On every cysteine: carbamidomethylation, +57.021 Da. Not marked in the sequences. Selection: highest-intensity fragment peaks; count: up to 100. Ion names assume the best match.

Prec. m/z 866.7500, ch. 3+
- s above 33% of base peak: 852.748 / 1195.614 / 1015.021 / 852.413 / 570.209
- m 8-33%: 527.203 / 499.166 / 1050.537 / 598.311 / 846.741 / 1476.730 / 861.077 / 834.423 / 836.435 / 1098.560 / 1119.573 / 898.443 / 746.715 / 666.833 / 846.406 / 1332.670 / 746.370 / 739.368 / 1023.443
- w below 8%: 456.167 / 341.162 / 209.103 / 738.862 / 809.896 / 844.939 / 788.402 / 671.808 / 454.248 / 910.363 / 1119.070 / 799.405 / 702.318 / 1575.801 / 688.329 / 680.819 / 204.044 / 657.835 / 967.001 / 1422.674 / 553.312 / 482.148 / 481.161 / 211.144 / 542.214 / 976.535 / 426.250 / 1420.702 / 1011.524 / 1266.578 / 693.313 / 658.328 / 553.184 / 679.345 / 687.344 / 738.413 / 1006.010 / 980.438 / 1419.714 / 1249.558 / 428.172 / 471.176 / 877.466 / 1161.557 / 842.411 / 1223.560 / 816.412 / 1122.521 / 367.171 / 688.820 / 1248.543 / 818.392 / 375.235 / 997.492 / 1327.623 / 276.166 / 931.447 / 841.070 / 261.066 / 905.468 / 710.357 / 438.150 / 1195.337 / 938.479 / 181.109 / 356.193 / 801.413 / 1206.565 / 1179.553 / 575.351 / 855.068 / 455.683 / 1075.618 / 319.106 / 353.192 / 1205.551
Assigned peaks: 276.17 (y2 +TR); 375.24 (y3 +V); 575.35 (y5 +SL); 738.41 (y6 +Y); 898.44 (y7 +C); 1011.52 (y8 +L); 1098.56 (y9 +S); 1195.61 (y10 +P); 598.31 (y10(2+)); 1332.67 (y11 +H); 666.83 (y11(2+)); 1419.71 (y12 +S); 710.36 (y12(2+)); 1476.73 (y13 +G); 738.86 (y13(2+)); 1575.80 (y14 +V); 788.40 (y14(2+)); 844.94 (y15(2+) +I); 1015.02 (y18(2+) +PGW); 1050.54 (y19(2+) +A); 1119.07 (y20(2+) +H); 204.04 (b1 +[Carbamyl]-C); 261.07 (b2 +G); 499.17 (b4 +TH); 570.21 (b5 +A); 910.36 (b8 +PGW); 455.68 (b8(2+)); 1023.44 (b9 +I); 1122.52 (b10 +V); 1179.55 (b11 +G); 1266.58 (b12 +S); 702.32 (b13(2+) +H); 657.84 (y11-H2O(2+)); 658.33 (y11-NH3(2+)); 836.44 (y15-NH3(2+)); 1006.01 (y18-H2O(2+)); 481.16 (b4-H2O); 1248.54 (b12-H2O); 693.31 (b13-H2O(2+)); 471.18 (a4); 542.21 (a5); 861.08 (precursor-NH3(3+)); 181.11 (int HA-CO); 209.10 (int HA); 341.16 (int PGW); 367.17 (int GTHA); 454.25 (int PGWI); 553.31 (int PGWIV); 739.37 (y13(2+) iso1); 1119.57 (y20(2+) iso1); 1249.56 (b12-H2O iso1)
Proposed peptide: [Carbamyl]-CGTHAPGWIVGSHPSLCYSLVTR
Est. probability: 85%
Modified residues: carbamylation on the N-terminus | Chemical formula: C113H172N34O33S2 | Calculated mass: 2597.2267 Da | Precursor error: +0.5 ppm | Backbone bonds with an ion: 18 of 22 | Species: Nematostella vectensis | Precursor neutral mass: 2597.228 Da | Order taken from the database: P6-W8, S19-L20, T22-R23

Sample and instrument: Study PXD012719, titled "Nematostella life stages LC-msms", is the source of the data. Organism of origin: Nematostella vectensis. The proteins had been digested by trypsin. Fragmentation by HCD; spectra measured on Q Exactive.